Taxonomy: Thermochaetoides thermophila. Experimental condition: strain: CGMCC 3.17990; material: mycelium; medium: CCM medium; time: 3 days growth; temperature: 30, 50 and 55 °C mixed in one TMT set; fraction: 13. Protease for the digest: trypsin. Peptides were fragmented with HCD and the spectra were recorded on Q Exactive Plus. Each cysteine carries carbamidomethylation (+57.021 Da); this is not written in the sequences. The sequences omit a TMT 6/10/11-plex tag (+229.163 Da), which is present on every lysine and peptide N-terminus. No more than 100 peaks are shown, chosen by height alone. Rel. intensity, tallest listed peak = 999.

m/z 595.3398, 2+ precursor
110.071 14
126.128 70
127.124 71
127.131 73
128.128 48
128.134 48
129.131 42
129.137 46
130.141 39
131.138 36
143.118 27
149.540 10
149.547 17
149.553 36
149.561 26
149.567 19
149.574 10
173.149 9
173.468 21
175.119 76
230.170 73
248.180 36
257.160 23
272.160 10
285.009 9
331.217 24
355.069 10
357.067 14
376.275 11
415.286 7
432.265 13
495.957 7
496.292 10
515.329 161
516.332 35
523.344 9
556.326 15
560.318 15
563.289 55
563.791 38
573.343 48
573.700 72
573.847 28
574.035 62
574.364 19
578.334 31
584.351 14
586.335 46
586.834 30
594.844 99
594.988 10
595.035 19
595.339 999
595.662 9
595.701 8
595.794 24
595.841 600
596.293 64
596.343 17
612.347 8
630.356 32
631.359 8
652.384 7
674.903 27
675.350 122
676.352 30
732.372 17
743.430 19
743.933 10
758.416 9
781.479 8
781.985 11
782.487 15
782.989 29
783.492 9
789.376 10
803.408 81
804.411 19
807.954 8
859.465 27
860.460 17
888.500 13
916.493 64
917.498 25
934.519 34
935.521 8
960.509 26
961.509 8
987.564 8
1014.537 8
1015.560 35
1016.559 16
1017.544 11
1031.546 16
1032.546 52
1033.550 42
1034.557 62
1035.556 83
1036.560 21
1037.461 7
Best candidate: TTQDGAIVR
Estimated probability: 99%
Molecular formula: C47[13C]4H89N14[15N]O17
Precursor error: -1.3 ppm
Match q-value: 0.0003
Organism: Chaetomium thermophilum
Neutral mass: 1188.665 Da
Order not fixed by the main ion series: none
Matched peaks: 126.128 reporter, 127.124 reporter, 127.131 reporter, 128.128 reporter, 128.134 reporter, 129.131 reporter, 129.137 reporter, 130.141 reporter, 131.138 reporter, 175.119 y1, 230.170 whole tag, 257.160 y2-NH3, 331.217 b1, 432.265 b2, 515.329 y5, 516.332 y5 M+1, 560.318 b3, 586.335 precursor-H2O^2, 586.834 precursor-H2O^2 M+1, 595.339 precursor^2, 612.347 y6-H2O, 630.356 y6, 631.359 y6 M+1, 675.350 b4, 676.352 b4 M+1, 732.372 b5, 758.416 y7, 803.408 b6, 804.411 b6 M+1, 859.465 y8, 888.500 a7, 916.493 b7, 917.498 b7 M+1, 987.564 a8, 1015.560 b8, 1016.559 b8 M+1